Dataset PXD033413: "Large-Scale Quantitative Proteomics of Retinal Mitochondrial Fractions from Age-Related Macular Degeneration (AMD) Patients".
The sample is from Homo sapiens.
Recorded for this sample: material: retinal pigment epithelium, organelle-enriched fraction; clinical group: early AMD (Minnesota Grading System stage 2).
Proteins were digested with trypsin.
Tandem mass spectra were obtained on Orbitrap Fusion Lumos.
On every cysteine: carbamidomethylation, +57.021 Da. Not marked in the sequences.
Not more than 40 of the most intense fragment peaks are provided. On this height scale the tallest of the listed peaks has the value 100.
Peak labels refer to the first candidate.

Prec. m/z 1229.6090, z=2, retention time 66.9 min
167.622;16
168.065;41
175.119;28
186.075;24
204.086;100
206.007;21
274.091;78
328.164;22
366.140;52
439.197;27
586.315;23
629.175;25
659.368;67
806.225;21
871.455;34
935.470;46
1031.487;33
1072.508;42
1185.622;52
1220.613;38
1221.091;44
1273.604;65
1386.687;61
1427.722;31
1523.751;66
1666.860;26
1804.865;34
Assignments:
175.119,y1
328.164,b3
439.197,b5-NH3
659.368,y5
871.455,y7
935.470,b10
1031.487,y8
1072.508,b11
1185.622,b12
1220.613,prec-H2O++
1221.091,prec-NH3++
1273.604,y10
1386.687,y11
1427.722,b14
1523.751,y12
1804.865,y15
Best hit: VNNAGVVSGHHLLECPDELIER (strong, 90%)
Modifications: only the fixed ones
Monoisotopic mass: 2457.2071 Da
Share of listed intensity explained: 62%
Bond coverage: 9 of 21
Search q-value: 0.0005
Species: Homo sapiens
Observed mass: 2457.203 Da
Specificity: one end was not made by the enzyme
Residues the ladder does not order: V1-N3, A4-V7, S8-H10, L13-E14, P16-D17, E18-E21